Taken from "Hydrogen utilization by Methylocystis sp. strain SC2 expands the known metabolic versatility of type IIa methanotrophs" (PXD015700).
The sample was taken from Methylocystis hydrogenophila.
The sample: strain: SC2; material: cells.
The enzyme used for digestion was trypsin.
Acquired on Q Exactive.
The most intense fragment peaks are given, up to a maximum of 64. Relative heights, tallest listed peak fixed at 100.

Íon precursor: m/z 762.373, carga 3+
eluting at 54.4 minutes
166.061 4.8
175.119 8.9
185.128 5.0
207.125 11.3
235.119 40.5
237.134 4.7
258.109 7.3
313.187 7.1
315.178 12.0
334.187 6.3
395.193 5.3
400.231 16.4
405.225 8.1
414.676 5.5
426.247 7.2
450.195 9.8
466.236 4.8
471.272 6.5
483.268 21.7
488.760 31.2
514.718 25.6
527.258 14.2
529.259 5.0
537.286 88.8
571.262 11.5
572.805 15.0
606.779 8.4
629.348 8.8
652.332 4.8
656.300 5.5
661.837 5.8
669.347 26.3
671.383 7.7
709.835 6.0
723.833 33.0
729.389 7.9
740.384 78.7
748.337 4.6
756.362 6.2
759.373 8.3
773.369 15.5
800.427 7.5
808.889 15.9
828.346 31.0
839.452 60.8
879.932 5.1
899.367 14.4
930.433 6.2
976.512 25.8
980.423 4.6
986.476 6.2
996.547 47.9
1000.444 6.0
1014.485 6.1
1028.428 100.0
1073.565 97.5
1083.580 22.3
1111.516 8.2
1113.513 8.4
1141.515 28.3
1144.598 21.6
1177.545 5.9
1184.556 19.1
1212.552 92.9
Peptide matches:
#1 SARPDEGDAEIAPHVAWGPGPR (confidence 0.99)
Mods: none | Elemental formula: C99H149N31O32 | Monoisotopic mass: 2284.0985 Da | Bond coverage: 15 of 21 | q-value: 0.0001 | Measured neutral mass: 2284.097 Da | Order not shown by the fragments: S1-R3, P4-D5, G7-D8, P19-P21
Interpreted peaks: {"175.119": "y1", "426.247": "y4", "483.268": "y5", "669.347": "y6", "740.384": "y7", "839.452": "y8", "976.512": "y9", "488.760": "y9^2", "1073.565": "y10", "537.286": "y10^2", "1144.598": "y11", "572.805": "y11^2", "629.348": "y12^2", "729.389": "y14^2", "879.932": "y17^2", "315.178": "b3", "527.258": "b5", "656.300": "b6", "828.346": "b8", "414.676": "b8^2", "450.195": "b9^2", "1028.428": "b10", "514.718": "b10^2", "1141.515": "b11", "571.262": "b11^2", "1212.552": "b12", "606.779": "b12^2", "723.833": "b14^2", "773.369": "b15^2", "808.889": "b16^2", "930.433": "b18^2", "466.236": "y5-17", "1113.513": "a11", "1184.556": "a12", "185.128": "internal IA", "207.125": "internal PH-28", "235.119": "internal PH", "237.134": "internal HV", "334.187": "internal PHV", "405.225": "internal APHV"}